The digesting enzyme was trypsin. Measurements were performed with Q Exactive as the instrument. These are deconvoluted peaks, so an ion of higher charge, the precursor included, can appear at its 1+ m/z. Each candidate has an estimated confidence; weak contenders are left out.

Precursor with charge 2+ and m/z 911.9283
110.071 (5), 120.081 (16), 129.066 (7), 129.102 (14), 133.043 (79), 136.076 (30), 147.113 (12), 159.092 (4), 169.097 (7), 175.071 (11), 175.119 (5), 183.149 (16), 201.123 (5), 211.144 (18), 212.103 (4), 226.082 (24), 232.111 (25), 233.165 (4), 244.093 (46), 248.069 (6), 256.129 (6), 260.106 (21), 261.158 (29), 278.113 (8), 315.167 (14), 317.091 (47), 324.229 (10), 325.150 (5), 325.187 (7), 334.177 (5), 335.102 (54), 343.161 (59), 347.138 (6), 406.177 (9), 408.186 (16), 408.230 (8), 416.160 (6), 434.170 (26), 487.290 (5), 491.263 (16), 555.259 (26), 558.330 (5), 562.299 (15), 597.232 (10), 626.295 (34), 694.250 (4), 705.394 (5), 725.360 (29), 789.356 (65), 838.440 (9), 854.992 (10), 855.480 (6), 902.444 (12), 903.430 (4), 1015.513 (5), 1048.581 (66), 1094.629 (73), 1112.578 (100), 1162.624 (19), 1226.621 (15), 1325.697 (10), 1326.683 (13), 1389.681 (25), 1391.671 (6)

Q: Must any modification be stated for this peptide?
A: Yes. Modification(s): carbamidomethylation on C3 and oxidation on M13.

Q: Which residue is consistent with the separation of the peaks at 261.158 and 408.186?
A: The residue mass of methionine (M) with oxidation is 147.035, which matches the gap of 147.028.

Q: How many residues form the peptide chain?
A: Number of residues: 15.

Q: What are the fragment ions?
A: y1 +K at 147.113, y2 +N at 261.158, y3 +M[+15.9949] at 408.186, y4 +F at 555.259, y5 +A at 626.295, y6 +Y at 789.356, y7 +I at 902.444, y8 +L at 1015.513, y9 +P at 1112.578, y10 +N at 1226.621, y11 +Y at 1389.681, b2 +SS at 175.071, b3 +C[+57.0215] at 335.102, b4 +V at 434.170, b5 +Y at 597.232, y1-18 at 129.102, y4-64 at 491.263, y5-64 at 562.299, y6-64 at 725.360, y7-64 at 838.440, y9-64 at 1048.581, y10-64 at 1162.624, b3-18 at 317.091, b4-18 at 416.160, b6-17 at 694.250, a4 at 406.177, internal-PL-28 at 183.149, internal-PL at 211.144, internal-NP at 212.103, internal-C[+57.0215]V-28 at 232.111, internal-SC[+57.0215] at 248.069, internal-C[+57.0215]V at 260.106, internal-YN at 278.113, internal-PLI at 324.229, internal-NPL at 325.187, internal-SC[+57.0215]V at 347.138, internal-PLIY at 487.290, internal-PLIYA at 558.330, internal-PLIYAF at 705.394, immonium F at 120.081, immonium C(cam) at 133.043, immonium Y at 136.076

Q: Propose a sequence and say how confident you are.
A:
#1 SSC[+57.0215]VYNPLIYAFM[+15.9949]NK [0.99]

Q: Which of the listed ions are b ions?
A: b2, b3, b4 and b5.

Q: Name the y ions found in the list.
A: y1, y2, y3, y4, y5, y6, y7, y8, y9, y10 and y11.

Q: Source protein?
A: Opsin-1, short-wave-sensitive 1 (opn1sw1, Q9W6A9), residues 290 to 304.

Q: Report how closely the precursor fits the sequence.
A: Theoretical m/z 911.9288; mass error -0.5 ppm.